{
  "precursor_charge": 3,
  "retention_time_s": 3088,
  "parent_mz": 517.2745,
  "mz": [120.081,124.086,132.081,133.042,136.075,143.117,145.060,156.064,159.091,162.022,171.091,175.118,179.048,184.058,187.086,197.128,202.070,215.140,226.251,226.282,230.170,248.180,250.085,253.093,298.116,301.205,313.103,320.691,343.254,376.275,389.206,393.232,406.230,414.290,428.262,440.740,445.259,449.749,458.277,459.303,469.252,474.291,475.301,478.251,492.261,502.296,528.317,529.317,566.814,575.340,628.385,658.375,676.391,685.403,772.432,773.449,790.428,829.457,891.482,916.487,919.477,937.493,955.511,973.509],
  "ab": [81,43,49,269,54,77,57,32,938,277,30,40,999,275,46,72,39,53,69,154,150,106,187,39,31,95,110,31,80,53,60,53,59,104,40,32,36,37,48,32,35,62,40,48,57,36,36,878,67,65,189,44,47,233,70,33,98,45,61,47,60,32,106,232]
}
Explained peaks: 179.048 [y1]; 250.085 [y2]; 301.205 [b1]; 414.290 [b2]; 529.317 [b3]; 628.385 [b4]; 685.403 [b5]; 772.432 [b6]; 829.457 [b7]; 916.487 [b8]; 973.509 [b9]; 955.511 [b9-H2O]; 145.060 [int. GS]; 197.128 [int. LT-H2O]; 215.140 [int. LT]; 133.042 [immonium C(cam)]; 230.170 [whole tag]
Putative IDs:
1. (tmt)-ALDVGSGSGILTAC(cam) 99%
Chemical formula: C62[13C]4H113N16[15N]O23S
Monoisotopic mass: 1548.8020 Da
Backbone bonds with an ion: 11 of 13
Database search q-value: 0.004
Measured neutral mass: 1548.802 Da
Cleavage: one end was not made by the enzyme
Residues whose order the peaks leave open: I10-T12

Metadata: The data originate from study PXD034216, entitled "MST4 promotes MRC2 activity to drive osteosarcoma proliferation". Sample species: Homo sapiens. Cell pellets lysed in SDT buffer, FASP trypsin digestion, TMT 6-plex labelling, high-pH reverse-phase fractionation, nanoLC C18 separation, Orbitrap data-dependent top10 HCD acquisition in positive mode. Sample conditions: strain: SaOS-2; material: osteosarcoma cells; tmt mix: MST4 overexpression and empty vector control, three replicates each. Digestion was done with trypsin. The measurements used Orbitrap Fusion as the mass spectrometer and HCD for fragmentation.